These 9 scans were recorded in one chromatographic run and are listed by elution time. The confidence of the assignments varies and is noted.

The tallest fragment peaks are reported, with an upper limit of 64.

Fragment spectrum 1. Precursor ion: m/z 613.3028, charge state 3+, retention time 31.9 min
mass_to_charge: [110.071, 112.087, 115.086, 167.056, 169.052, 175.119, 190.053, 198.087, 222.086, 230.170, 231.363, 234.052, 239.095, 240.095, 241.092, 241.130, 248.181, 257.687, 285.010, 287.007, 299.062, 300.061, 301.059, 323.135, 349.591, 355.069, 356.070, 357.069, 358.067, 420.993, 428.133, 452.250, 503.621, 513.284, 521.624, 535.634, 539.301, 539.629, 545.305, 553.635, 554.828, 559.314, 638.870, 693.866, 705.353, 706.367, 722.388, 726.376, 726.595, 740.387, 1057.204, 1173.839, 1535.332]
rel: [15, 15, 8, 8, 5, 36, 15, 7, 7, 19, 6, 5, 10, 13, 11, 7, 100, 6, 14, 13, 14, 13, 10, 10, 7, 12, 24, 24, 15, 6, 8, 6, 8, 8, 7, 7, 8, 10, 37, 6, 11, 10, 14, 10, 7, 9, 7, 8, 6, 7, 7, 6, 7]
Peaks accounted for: no assignments
Peptide call: no peptide assigned
Neutral mass: 1836.887 Da

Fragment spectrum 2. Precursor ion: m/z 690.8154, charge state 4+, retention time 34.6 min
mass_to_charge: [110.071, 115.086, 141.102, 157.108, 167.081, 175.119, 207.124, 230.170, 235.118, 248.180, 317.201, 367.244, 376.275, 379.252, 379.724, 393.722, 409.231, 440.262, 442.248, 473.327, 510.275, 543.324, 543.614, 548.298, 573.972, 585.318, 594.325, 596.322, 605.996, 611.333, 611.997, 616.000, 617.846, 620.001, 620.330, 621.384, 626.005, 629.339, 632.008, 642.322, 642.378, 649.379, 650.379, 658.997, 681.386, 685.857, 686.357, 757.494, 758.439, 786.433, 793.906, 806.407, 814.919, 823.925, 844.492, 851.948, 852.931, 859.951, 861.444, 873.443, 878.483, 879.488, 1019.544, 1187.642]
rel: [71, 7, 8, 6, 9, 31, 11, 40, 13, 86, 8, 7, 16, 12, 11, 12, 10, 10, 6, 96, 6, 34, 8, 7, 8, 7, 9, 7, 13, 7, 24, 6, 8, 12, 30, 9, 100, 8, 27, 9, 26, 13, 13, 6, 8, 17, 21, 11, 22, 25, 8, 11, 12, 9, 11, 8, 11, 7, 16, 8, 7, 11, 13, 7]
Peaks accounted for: no assignments
Peptide call: no confident match
Neutral mass: 2759.232 Da

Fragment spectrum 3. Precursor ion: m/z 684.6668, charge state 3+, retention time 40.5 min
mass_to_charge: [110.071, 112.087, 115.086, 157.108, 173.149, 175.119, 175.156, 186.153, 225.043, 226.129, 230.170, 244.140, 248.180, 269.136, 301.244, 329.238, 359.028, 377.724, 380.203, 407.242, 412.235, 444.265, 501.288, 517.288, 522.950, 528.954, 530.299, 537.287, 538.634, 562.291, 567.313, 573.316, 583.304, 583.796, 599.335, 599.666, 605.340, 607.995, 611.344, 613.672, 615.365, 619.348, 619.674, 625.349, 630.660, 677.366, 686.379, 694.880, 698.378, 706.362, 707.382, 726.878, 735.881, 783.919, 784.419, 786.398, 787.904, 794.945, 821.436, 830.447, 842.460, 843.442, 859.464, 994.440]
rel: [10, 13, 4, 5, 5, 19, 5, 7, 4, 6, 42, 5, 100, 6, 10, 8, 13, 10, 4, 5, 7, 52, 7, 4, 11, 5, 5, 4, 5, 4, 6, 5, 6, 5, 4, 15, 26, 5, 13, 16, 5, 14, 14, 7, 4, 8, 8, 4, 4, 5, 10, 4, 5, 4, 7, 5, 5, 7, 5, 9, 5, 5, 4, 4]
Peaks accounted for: no assignments
Peptide call: unidentified
Neutral mass: 2050.979 Da

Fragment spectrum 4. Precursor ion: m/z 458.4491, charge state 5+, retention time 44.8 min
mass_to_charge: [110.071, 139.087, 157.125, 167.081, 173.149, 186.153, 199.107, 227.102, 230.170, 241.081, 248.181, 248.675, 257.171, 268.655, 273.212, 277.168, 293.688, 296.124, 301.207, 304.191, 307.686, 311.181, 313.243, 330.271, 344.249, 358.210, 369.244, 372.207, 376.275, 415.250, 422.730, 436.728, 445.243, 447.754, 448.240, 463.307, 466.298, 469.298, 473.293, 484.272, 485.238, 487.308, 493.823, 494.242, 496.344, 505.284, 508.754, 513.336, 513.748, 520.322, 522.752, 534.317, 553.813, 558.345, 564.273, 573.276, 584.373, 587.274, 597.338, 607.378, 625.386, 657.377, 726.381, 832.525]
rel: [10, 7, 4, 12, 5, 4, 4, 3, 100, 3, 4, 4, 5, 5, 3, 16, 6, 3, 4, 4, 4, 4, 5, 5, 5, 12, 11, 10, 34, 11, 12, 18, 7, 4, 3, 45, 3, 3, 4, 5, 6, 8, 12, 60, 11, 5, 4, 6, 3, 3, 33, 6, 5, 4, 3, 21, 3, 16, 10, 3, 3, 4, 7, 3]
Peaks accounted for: no assignments
Peptide call: no reliable match
Neutral mass: 2287.209 Da

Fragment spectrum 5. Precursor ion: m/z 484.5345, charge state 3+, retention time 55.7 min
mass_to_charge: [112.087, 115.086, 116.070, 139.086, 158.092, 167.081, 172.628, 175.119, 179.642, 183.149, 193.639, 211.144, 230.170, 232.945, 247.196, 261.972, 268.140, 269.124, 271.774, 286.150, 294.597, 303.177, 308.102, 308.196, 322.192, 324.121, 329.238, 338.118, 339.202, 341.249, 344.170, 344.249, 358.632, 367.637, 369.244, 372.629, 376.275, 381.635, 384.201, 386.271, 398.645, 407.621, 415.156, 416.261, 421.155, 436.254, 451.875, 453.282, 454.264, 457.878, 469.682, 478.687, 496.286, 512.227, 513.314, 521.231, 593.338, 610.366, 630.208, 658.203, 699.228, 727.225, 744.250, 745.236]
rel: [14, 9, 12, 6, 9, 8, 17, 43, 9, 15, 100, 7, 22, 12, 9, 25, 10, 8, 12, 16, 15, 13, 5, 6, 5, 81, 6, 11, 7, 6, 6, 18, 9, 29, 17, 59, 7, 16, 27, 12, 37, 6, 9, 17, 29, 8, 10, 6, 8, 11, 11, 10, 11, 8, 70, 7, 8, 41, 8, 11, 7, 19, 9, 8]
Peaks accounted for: no assignments
Peptide call: unidentified
Neutral mass: 1450.582 Da

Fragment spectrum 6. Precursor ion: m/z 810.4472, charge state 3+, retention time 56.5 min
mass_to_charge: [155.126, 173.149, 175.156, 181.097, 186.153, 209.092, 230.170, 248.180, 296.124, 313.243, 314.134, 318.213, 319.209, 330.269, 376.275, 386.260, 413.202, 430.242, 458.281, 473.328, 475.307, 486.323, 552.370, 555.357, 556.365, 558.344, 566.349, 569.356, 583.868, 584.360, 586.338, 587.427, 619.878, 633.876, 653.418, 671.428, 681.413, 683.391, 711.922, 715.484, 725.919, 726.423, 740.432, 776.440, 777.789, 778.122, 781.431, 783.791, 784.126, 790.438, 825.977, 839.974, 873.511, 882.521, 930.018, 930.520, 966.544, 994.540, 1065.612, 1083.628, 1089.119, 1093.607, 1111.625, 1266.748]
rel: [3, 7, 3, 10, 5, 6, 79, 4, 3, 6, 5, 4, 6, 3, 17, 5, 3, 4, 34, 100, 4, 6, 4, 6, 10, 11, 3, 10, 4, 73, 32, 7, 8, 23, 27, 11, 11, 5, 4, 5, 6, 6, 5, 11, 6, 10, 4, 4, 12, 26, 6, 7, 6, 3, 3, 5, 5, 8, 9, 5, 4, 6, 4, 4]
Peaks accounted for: no assignments
Peptide call: no peptide assigned
Neutral mass: 2428.320 Da

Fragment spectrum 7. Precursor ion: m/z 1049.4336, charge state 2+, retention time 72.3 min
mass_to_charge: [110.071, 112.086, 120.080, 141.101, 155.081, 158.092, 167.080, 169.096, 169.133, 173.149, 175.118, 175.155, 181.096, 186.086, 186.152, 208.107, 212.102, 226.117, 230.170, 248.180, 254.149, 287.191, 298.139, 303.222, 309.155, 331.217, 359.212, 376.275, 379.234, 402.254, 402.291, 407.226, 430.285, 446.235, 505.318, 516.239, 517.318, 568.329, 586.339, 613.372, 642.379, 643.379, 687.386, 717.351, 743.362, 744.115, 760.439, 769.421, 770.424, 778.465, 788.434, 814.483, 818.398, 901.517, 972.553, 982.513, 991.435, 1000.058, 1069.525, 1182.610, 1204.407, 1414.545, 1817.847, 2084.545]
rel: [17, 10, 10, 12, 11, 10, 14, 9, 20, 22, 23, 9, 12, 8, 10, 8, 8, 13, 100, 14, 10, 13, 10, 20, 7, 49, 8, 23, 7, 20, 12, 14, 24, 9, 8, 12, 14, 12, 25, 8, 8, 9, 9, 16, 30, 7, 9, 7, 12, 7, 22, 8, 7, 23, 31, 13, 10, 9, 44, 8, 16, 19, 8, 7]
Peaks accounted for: no assignments
Peptide call: unassigned
Neutral mass: 2096.853 Da

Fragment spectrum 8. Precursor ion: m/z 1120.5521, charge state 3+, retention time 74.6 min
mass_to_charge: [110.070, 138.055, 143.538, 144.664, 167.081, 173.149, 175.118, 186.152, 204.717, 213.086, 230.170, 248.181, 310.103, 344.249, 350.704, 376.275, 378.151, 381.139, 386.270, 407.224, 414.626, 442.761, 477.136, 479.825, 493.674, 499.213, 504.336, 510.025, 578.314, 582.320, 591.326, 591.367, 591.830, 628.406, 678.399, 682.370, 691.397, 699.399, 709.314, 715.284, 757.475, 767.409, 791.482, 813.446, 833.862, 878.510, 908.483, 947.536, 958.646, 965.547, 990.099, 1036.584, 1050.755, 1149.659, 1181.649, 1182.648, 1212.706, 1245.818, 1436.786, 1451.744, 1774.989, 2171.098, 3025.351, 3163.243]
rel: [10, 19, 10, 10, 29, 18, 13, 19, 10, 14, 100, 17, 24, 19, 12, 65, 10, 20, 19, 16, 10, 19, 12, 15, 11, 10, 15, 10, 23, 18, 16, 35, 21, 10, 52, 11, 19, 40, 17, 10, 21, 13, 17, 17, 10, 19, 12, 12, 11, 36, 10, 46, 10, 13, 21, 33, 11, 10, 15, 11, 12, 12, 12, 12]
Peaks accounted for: no assignments
Peptide call: no confident match
Neutral mass: 3358.634 Da

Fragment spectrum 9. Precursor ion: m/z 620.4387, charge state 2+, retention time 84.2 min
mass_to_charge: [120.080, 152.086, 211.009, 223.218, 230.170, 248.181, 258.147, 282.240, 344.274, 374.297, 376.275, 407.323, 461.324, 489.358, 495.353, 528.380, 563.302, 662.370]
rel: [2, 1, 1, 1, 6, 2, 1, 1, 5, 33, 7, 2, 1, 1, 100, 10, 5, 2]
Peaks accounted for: no assignments
Peptide call: no reliable match
Neutral mass: 1238.863 Da

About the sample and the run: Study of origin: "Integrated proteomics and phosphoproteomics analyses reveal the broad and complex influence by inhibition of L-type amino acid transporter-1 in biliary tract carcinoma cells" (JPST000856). Organism of origin: Homo sapiens. Experimental condition: strain: HuCCT1; material: biliary tract cancer cells; extract: IMAC phosphopeptide enrichment. The digest was prepared with trypsin. MS/MS acquired on Q Exactive.